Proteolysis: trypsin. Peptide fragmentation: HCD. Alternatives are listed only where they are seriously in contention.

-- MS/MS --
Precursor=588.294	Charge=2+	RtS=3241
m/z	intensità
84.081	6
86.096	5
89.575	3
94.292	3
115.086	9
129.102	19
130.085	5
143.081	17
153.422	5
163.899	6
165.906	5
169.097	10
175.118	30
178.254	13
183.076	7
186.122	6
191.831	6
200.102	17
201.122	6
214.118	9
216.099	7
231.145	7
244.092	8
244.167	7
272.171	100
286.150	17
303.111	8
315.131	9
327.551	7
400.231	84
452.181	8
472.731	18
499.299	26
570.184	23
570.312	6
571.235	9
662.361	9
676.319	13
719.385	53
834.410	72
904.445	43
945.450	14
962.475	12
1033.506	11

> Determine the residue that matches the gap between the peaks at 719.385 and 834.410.
For a gap of 115.025, the match is aspartate (D), with residue mass 115.027.

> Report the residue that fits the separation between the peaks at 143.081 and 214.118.
The spacing comes out at 71.037. That corresponds to alanine (A), residue mass 71.037.

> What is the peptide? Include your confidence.
1. AAAQDGYVPQR, 99%

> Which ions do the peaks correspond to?
115.086: a2; 143.081: b2; 175.118: y1; 186.122: a3; 200.102: int. AQ; 214.118: b3; 216.099: int. QD-CO; 244.092: int. QD; 286.150: y2-NH3; 315.131: int. AQD; 400.231: y3; 472.731: y8-H2O^2; 499.299: y4; 662.361: y5; 719.385: y6; 834.410: y7; 945.450: y8-NH3; 962.475: y8; 1033.506: y9

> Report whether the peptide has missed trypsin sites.
Zero missed sites.